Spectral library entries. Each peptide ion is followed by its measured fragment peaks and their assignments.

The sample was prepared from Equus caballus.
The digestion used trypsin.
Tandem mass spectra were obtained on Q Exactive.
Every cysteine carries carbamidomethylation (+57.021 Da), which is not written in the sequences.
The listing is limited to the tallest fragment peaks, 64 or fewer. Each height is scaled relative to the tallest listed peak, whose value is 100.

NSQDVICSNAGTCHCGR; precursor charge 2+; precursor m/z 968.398
133.043 11 C(cam) immonium
138.055 100
144.066 11
157.061 10
158.092 5 y1-NH3
168.066 27
174.087 15 a2
175.119 16 y1
184.072 11 b2-H2O
186.076 19
202.082 31 b2
204.087 48
215.103 12 internal DV
216.098 17 internal SQ
220.463 15
227.067 5
232.140 18 y2
244.093 39 internal QD
295.104 10
296.087 10
298.097 9 internal CH
312.130 14 b3-H2O
313.114 18 b3-NH3
314.098 8
323.098 8
330.140 21 b3
331.125 32 internal SQD
341.111 15
343.162 17 internal QDV
392.171 28 y3
411.115 10
412.183 8
427.156 21 b4-H2O
428.140 32 b4-NH3
430.194 5 internal SQDV
445.168 76 b4
499.214 14
516.241 14 a5
526.226 15 b5-H2O
527.208 18 b5-NH3
529.230 24 y4
544.236 15 b5
689.260 13 y5
790.307 9 y6
847.329 35 y7
918.367 31 y8
1032.409 22 y9
1111.445 14
1119.444 42 y10
1262.451 16 y11-NH3
1279.474 99 y11
1375.535 9 y12-NH3
1392.558 53 y12
1491.616 14 y13
1606.639 14 y14
Est. probability: 99%